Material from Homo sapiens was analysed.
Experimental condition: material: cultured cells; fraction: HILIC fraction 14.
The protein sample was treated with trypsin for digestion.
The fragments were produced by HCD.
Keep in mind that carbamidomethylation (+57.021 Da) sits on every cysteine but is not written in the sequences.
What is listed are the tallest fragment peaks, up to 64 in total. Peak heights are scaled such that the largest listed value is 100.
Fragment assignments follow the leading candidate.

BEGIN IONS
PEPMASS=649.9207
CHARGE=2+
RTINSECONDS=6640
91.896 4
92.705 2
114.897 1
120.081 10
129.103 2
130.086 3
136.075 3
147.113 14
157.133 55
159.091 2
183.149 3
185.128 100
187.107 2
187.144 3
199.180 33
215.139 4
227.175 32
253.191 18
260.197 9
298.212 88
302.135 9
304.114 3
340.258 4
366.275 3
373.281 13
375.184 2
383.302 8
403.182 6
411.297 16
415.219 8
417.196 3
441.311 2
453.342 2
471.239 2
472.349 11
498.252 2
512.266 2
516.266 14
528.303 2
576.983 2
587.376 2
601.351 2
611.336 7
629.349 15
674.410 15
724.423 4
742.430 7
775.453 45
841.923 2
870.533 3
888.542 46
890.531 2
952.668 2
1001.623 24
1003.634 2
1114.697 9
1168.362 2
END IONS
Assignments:
147.11  y1+
260.20  y2+
373.28  y3+
472.35  y4+
587.38  y5+
674.41  y6+
775.45  y7+
888.54  y8+
1001.62  y9+
1114.70  y10+
185.13  b2+
298.21  b3+
411.30  b4+
129.10  y1-H2O+
130.09  y1-NH3+
870.53  y8-H2O+
157.13  a2+
383.30  a4+
187.14  int(LT-CO)
199.18  int(LL-CO)
215.14  int(LT)
227.18  int(LL)
302.14  int(SDV)
304.11  int(TSD)
340.26  int(LLL)
403.18  int(TSDV)
415.22  int(SDVL)
417.20  int(LTSD)
453.34  int(LLLL)
Plausible peptides:
  ALLLLTSDVLLK	firm, 99%
Mods: none | Molecular formula: C61H111N13O17 | Theoretical neutral mass: 1297.8221 Da | Precursor error: +3.7 ppm | Share of listed intensity explained: 83% | Cleavages seen: 10 of 11 | Protein: Sex comb on midleg-like protein 1 (SCML1, Q9UN30) | Location: 291-302 | Protein's organism: Homo sapiens | Observed mass: 1297.827 Da | Stretches of unproven order: A1-L2